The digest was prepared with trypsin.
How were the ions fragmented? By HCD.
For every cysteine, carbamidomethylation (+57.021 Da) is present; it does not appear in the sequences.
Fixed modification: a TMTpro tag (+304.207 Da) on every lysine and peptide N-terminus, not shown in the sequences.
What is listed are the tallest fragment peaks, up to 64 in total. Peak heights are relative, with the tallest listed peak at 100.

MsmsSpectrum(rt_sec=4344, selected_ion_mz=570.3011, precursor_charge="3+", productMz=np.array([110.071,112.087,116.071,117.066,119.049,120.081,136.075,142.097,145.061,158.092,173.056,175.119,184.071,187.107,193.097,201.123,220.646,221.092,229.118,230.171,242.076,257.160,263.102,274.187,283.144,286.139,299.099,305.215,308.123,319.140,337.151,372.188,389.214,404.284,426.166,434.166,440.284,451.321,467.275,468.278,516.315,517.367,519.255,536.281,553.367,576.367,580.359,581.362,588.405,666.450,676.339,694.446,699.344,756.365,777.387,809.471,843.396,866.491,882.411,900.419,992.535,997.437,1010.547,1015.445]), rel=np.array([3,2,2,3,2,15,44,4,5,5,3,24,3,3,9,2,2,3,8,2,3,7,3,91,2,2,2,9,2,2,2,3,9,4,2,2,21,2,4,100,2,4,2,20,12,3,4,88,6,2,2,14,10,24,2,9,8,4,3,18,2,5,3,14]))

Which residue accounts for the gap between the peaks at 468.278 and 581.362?
The difference is 113.084, which corresponds to leucine or isoleucine (L/I), residue mass 113.084.

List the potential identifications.
YILDGSGYFDVR
Assignment confidence: 0.99
Also possible: none close

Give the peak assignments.
112.087 (imm(R-NH3)) | 117.066 (GS-CO internal) | 120.081 (imm(F)) | 136.075 (imm(Y)) | 145.061 (GS internal) | 158.092 (y1-NH3) | 173.056 (DG internal) | 175.119 (y1) | 193.097 (GY-CO internal) | 201.123 (LD-CO internal) | 221.092 (GY internal) | 229.118 (LD internal) | 257.160 (y2-NH3) | 263.102 (FD internal) | 274.187 (y2) | 286.139 (LDG internal) | 305.215 (tag ion) | 308.123 (SGY internal) | 372.188 (y3-NH3) | 389.214 (y3) | 426.166 (YFD internal) | 440.284 (a1) | 468.278 (b1) | 519.255 (y4-NH3) | 536.281 (y4) | 553.367 (a2) | 581.362 (b2) | 666.450 (a3) | 694.446 (b3) | 699.344 (y5) | 756.365 (y6) | 809.471 (b4) | 843.396 (y7) | 866.491 (b5) | 882.411 (y8-H2O) | 900.419 (y8) | 992.535 (b7-H2O) | 997.437 (y9-H2O) | 1010.547 (b7) | 1015.445 (y9)

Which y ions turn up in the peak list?
y1, y2, y3, y4, y5, y6, y7, y8 and y9.

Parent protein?
Acireductone dioxygenase (ADI1, Q9BV57), residues 97 to 108.

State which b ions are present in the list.
b1, b2, b3, b4, b5 and b7.